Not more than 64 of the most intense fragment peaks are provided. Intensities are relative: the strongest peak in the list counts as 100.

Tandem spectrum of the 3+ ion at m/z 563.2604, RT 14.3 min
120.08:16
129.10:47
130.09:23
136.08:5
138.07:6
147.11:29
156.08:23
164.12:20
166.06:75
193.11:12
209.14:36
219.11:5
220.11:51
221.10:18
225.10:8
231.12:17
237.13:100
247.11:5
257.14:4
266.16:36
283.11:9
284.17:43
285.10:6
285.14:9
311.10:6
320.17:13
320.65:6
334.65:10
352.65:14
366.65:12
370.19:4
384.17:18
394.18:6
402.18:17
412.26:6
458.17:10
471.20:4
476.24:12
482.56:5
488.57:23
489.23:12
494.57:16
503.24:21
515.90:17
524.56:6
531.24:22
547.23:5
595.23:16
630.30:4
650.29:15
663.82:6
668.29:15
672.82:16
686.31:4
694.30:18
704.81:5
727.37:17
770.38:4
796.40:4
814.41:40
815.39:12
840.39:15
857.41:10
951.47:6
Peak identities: none
Matches: unidentified
Measured neutral mass: 1686.759 Da

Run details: Sample: Dreissena polymorpha. Protease: trypsin. The data come from Q Exactive HF.